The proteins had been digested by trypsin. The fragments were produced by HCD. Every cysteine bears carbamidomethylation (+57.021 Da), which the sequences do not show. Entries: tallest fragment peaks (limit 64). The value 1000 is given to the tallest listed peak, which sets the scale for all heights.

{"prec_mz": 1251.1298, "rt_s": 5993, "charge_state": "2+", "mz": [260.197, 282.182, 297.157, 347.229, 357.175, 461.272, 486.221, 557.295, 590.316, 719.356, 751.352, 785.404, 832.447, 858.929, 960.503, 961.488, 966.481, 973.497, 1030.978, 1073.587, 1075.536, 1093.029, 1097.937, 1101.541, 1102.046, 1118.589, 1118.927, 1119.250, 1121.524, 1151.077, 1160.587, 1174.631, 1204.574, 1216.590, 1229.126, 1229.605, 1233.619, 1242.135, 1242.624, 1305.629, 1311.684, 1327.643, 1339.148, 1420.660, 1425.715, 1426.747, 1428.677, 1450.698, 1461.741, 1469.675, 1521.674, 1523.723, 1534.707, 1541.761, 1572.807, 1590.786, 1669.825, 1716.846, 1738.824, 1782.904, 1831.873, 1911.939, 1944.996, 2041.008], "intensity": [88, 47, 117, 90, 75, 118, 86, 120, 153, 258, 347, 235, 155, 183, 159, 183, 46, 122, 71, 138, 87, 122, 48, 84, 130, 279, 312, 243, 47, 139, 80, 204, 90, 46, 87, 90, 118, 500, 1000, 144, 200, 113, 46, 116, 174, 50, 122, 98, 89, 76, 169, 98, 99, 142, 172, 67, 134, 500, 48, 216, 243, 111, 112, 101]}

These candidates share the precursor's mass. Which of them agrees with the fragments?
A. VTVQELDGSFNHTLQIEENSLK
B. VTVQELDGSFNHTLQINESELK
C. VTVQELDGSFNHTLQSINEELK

(A)

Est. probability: 0.99
Fragment ions: y2+ at 260.197, b3-H2O+ at 282.182, y3+ at 347.229, internal-VQE at 357.175, y4+ at 461.272, internal-QELD at 486.221, b5+ at 557.295, y5+ at 590.316, y6+ at 719.356, b7+ at 785.404, y7+ at 832.447, y15++ at 858.929, y8+ at 960.503, y9+ at 1073.587, y19-NH3++ at 1093.029, y19++ at 1101.541, y19++ 13C at 1102.046, b20++ at 1121.524, y20++ at 1151.077, y10+ at 1174.631, precursor-H2O++ at 1242.135, precursor-NH3++ at 1242.624, y11+ at 1311.684, b12+ at 1327.643, y12+ at 1425.715, b13+ at 1428.677, b14+ at 1541.761, y13+ at 1572.807, b15+ at 1669.825, y15+ at 1716.846, b16+ at 1782.904, y16+ at 1831.873, b17+ at 1911.939, y17+ at 1944.996, b18+ at 2041.008